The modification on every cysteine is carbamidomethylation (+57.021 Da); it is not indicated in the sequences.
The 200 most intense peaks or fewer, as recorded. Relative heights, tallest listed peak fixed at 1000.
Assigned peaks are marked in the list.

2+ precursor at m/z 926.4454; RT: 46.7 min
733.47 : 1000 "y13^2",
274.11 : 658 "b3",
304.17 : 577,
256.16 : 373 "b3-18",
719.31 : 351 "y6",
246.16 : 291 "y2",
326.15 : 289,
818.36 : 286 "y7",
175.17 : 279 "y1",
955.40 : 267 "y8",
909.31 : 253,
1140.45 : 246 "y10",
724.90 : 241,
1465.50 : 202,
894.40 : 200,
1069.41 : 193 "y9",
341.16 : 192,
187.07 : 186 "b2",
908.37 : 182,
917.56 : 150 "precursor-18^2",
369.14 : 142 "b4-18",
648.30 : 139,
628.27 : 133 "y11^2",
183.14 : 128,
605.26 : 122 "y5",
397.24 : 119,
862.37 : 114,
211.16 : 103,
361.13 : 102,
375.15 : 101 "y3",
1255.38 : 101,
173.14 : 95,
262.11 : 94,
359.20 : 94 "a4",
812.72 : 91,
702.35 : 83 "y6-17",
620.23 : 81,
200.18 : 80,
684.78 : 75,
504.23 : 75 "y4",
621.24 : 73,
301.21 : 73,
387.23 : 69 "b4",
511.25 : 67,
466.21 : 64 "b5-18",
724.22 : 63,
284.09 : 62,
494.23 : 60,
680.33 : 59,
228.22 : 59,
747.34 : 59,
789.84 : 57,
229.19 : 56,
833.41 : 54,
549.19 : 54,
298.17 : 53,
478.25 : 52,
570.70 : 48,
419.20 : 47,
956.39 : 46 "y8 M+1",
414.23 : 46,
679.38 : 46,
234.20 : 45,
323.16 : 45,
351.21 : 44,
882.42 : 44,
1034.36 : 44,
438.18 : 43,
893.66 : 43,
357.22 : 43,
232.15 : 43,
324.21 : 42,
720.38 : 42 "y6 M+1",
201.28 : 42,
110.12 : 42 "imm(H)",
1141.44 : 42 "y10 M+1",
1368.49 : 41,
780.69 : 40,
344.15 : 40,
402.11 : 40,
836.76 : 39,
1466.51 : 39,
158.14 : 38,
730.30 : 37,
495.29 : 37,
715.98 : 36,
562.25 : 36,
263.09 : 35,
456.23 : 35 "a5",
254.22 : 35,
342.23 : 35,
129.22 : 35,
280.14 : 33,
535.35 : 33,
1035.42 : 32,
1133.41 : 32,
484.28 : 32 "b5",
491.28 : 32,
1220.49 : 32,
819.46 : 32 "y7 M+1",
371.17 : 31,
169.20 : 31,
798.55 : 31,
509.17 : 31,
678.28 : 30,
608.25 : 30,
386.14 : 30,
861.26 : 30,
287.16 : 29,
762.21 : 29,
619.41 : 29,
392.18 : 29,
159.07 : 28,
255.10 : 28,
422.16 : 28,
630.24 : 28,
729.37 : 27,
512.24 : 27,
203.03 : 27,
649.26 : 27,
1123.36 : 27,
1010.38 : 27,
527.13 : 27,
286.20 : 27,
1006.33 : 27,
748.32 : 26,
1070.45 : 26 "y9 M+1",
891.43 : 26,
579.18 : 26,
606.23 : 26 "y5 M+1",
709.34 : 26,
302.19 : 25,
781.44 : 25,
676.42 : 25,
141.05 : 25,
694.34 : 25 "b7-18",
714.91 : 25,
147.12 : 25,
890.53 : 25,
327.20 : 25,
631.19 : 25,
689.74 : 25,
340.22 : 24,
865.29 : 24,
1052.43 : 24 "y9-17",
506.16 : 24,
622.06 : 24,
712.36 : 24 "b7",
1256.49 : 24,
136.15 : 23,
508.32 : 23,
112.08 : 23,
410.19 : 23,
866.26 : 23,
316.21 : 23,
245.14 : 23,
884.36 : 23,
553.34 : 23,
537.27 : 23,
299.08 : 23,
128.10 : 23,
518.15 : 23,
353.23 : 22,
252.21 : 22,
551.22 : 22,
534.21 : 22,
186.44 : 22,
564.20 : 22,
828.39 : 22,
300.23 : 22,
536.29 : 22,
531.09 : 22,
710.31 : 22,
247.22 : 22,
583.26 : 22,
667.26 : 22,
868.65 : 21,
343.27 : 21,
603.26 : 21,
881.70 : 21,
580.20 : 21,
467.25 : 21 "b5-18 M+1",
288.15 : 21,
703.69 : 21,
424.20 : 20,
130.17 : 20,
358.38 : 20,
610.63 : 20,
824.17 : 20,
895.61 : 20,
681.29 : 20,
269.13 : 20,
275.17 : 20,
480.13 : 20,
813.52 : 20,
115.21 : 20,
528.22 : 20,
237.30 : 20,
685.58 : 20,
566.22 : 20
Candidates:
  ADSLPLDANHVNTEEAR (firm)
Mods: none; Backbone bonds with an ion: 15 of 16; Order not shown by the fragments: A1-D2

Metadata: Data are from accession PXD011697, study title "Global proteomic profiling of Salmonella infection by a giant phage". Species of origin: Salmonella phage SPN3US. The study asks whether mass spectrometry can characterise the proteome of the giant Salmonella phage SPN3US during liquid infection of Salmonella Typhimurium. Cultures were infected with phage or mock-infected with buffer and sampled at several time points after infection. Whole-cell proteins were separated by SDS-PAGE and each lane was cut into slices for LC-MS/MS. Conditions of this sample: material: cells; medium: M9CA medium with glucose. Enzyme used for proteolysis: trypsin. Data acquired on Orbitrap Fusion Lumos. The fragment scans are low resolution (about ±0.5 m/z).